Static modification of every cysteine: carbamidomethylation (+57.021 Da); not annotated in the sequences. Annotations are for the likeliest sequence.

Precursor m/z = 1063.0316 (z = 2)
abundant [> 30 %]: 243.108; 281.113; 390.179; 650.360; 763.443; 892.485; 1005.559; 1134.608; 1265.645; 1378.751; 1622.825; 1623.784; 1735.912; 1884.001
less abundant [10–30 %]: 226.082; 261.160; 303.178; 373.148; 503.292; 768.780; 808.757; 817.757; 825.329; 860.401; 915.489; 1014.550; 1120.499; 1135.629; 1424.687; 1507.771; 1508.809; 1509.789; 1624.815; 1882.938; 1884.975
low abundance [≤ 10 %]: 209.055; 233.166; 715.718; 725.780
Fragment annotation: 303.178 = y2, 503.292 = y4, 650.360 = y5, 763.443 = y6, 892.485 = y7, 1005.559 = y8, 1134.608 = y9, 1265.645 = y10, 1378.751 = y11, 1507.771 = y12, 1622.825 = y13, 1735.912 = y14, 1882.938 = y15, 243.108 = b2, 390.179 = b3, 860.401 = b7, 1120.499 = b9, 226.082 = b2-NH3, 373.148 = b3-NH3, 233.166 = int(FI-CO), 261.160 = int(FI)
Candidates:
* NQFIDELMELEIFLSQR, probability 99%
Mods: none; Monoisotopic mass: 2124.0561 Da; Error: -3.5 ppm; Intensity explained: 69%; Cleavages seen: 13 of 16; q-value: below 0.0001; Order not shown by the fragments: N1-Q2, L14-S15, Q16-R17

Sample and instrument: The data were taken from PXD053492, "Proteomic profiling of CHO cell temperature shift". Sample: Cricetulus griseus. Experimental condition: strain: CHO-K1 (monoclonal antibody producing); material: cells; medium: SFM-II; treatment: temperature shift to 31 °C. The peptides result from digestion with trypsin. Instrument: Orbitrap Eclipse, HCD.